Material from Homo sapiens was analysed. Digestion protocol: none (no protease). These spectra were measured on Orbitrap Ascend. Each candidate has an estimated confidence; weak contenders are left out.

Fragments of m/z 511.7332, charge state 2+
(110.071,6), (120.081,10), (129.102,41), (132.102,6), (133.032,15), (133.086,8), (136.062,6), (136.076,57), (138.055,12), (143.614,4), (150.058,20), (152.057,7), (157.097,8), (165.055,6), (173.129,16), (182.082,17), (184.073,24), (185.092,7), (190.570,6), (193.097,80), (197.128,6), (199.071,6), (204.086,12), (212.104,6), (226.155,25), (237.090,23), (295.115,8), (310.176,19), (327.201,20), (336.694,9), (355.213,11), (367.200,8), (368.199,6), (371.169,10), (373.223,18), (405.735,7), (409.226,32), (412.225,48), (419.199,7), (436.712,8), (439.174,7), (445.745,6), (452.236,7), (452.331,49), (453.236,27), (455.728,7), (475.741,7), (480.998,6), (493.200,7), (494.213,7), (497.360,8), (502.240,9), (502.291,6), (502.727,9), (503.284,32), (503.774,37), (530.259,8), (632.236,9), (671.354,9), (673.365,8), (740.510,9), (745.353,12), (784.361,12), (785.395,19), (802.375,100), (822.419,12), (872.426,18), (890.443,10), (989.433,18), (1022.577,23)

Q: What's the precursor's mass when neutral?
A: The neutral mass is 1021.452 Da, from (m/z − 1.00728) × 2.

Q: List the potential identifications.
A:
1. GYGSQGYKY | 0.98

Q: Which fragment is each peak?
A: y1 = 182.082 | y2 = 310.176 | y4 = 530.259 | y6 = 745.353 | y7 = 802.375 | b5 = 493.200 | y7-H2O = 784.361 | a2 = 193.097 | precursor-H2O 2+ = 502.727 | Y immonium = 136.076

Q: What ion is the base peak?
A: The signal at m/z 802.375 corresponds to y7, namely the last 7 residues (GSQGYKY), charge 1+.

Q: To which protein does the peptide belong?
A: Phenylalanine--tRNA ligase alpha subunit (FARSA, Q9Y285), residues 304 to 312.